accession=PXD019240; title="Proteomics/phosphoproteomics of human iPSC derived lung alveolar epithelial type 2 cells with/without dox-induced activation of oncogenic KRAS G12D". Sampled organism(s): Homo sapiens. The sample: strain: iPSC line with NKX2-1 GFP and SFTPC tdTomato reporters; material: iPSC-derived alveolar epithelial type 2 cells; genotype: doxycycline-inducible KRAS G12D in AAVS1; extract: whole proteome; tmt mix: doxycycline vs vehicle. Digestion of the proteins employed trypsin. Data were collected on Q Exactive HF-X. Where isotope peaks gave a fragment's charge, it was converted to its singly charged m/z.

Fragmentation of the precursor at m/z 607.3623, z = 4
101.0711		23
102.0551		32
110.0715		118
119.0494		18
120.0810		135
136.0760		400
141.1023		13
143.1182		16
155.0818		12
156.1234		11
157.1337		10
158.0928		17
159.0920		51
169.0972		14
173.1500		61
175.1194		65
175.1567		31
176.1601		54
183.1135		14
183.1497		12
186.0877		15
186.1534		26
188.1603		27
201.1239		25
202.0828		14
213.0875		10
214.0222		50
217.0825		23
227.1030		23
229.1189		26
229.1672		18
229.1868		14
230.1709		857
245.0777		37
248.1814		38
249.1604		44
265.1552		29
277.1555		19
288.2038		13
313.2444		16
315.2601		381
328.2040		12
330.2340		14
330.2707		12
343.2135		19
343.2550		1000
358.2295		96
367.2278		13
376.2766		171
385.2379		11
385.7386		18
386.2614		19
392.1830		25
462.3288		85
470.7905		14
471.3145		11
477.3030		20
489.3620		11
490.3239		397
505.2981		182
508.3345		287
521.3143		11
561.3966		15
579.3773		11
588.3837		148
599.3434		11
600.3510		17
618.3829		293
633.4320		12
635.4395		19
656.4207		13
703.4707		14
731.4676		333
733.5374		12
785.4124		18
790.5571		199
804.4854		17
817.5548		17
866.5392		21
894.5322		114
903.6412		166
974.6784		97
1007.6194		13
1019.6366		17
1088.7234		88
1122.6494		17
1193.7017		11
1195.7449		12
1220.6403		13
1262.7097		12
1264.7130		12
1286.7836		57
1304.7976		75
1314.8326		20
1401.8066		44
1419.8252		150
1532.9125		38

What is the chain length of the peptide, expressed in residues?
Residue count: 15.

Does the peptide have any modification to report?
Yes, the peptide is modified: a TMT 6/10/11-plex tag on the N-terminus, a TMT 6/10/11-plex tag on K14 and a TMT 6/10/11-plex tag on K15.

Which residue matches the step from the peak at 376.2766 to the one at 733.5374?
The gap comes to 357.2608. The residue that fits is lysine (K) with a TMT 6/10/11-plex tag, residue mass 357.2579.

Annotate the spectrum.
101.0711,imm(Q)
102.0551,imm(E)
120.0810,imm(F)
136.0760,imm(Y)
230.1709,tag ion
330.2340,a1
358.2295,b1
376.2766,y1
392.1830,int YLD
477.3030,a2
505.2981,b2
579.3773,y7-H2O++
588.3837,y7++
618.3829,b3
703.4707,a4
731.4676,b4
733.5374,y2
790.5571,y3
866.5392,a5
894.5322,b5
903.6412,y4
974.6784,y5
1007.6194,b6
1088.7234,y6
1122.6494,b7
1286.7836,y8-H2O
1304.7976,y8
1401.8066,y9-H2O
1419.8252,y9
1532.9125,y10

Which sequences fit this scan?
(+229.16)-QFLLYLDESNALGK(+229.16)K(+229.16) [0.99]

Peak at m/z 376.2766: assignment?
m/z 376.2766 corresponds to y1, i.e. the last residue (K), charge 1+.